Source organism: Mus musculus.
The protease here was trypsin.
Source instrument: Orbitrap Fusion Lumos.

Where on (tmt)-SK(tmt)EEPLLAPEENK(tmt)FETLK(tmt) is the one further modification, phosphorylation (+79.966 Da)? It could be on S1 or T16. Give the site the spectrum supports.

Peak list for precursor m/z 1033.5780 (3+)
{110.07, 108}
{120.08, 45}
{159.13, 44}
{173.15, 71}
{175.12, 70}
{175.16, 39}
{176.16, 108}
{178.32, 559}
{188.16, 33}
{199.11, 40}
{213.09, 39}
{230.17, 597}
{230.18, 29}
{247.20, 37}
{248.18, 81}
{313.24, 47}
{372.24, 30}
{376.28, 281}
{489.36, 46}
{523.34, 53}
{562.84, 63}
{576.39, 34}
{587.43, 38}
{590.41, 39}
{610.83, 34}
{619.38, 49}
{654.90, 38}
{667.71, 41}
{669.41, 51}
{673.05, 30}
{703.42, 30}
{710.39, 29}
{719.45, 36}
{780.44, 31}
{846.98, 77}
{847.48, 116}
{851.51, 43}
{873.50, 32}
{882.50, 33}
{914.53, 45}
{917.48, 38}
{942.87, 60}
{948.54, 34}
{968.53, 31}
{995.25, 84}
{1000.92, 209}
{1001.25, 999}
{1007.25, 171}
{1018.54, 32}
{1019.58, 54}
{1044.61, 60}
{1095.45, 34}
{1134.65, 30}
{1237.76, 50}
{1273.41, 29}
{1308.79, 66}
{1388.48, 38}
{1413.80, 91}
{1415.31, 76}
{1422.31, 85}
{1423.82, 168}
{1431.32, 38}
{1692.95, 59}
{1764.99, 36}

S1 carries the modification: (tmt)-S(ph)K(tmt)EEPLLAPEENK(tmt)FETLK(tmt). The observation of y7^2 at 669.41, y10^2 at 846.98 and y10 at 1692.95 is consistent with S1 and inconsistent with T16.

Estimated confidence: 99%
Fragment assignments:
* 120.08 = F immonium
* 230.17 = whole tag
* 376.28 = y1
* 489.36 = y2
* 562.84 = b6-H3PO4^2
* 590.41 = y3
* 619.38 = b7-H3PO4^2
* 654.90 = b8-H3PO4^2
* 669.41 = y7^2
* 703.42 = b9-H3PO4^2
* 719.45 = y4
* 846.98 = y10^2
* 847.48 = y10^2 M+1
* 873.50 = y11-H2O^2
* 882.50 = y11^2
* 914.53 = b4-H3PO4
* 1000.92 = p-H3PO4^3
* 1237.76 = b7-H3PO4
* 1308.79 = b8-H3PO4
* 1692.95 = y10